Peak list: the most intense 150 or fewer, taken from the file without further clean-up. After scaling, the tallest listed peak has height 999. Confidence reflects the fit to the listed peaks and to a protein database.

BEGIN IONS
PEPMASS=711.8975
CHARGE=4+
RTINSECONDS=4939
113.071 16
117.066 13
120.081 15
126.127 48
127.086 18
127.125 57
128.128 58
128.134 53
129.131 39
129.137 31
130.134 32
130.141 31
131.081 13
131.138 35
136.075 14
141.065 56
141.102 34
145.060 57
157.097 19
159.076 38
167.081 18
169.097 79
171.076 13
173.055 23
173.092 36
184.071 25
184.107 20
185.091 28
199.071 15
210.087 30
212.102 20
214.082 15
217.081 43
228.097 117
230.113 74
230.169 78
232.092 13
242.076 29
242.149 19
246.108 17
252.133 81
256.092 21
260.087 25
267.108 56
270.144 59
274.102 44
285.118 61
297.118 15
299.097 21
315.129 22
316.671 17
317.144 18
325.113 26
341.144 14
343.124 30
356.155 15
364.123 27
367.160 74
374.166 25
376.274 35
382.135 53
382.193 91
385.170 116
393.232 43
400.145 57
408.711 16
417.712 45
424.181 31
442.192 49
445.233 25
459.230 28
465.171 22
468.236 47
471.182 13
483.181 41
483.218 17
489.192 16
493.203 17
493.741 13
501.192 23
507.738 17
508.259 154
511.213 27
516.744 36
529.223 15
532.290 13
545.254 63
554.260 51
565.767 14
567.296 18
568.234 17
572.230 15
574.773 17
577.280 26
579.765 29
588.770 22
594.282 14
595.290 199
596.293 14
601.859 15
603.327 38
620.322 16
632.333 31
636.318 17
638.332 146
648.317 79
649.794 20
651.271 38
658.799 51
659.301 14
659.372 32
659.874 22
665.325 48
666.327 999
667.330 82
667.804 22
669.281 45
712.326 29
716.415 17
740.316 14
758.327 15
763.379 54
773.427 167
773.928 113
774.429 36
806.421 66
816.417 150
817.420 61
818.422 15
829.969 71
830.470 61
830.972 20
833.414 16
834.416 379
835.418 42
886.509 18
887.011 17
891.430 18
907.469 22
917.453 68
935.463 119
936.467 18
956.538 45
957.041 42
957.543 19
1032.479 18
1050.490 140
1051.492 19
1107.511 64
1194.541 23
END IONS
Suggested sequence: [TMT6plex]-TSNALEK[TMT6plex]DLDLLASVPSPSSVSR
Est. probability: 0.90
Alternative assignments: nothing close
Modified residues: a TMT 6/10/11-plex tag on the N-terminus and a TMT 6/10/11-plex tag on K7 | Formula: C117[13C]8H212N30[15N]2O42 | Calculated monoisotopic mass: 2843.5646 Da | Precursor mass error: -1.3 ppm | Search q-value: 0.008 | Protein match: Stromal membrane-associated protein 2 (Smap2, Q7TN29) | Protein positions: 203-225 | Neutral mass: 2843.561 Da | Residues the ladder does not order: T1-N3, E6-K7, L9-D10, A13-V15, P16-S17, P18-R23
Assigned peaks: 126.127 reporter ion; 127.125 reporter ion; 128.128 reporter ion; 128.134 reporter ion; 129.131 reporter ion; 129.137 reporter ion; 130.134 reporter ion; 130.141 reporter ion; 131.138 reporter ion; 230.169 whole tag; 316.671 y6++; 408.711 y8++; 532.290 b3; 601.859 b7++; 603.327 b4; 632.333 y6; 659.372 b8++; 659.874 b8++ iso1; 716.415 b5; 773.427 b10++; 773.928 b10++ iso1; 774.429 b10++ iso2; 816.417 y8; 817.420 y8 iso1; 818.422 y8 iso2; 829.969 b11++; 830.470 b11++ iso1; 830.972 b11++ iso2; 886.509 b12++; 887.011 b12++ iso1; 956.538 b14-H2O++; 957.041 b14-H2O++ iso1; 957.543 b14-H2O++ iso2

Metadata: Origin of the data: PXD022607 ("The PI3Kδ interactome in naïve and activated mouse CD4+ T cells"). The sample is from Mus musculus. Sample details: material: CD4+ T cell blasts; extract: streptavidin affinity purification; mixed: p110δ-AviTag vs control pull-down, unstimulated vs TCR-stimulated. Digestion protease: trypsin. Fragmentation was carried out by HCD, with Q Exactive Plus as the instrument.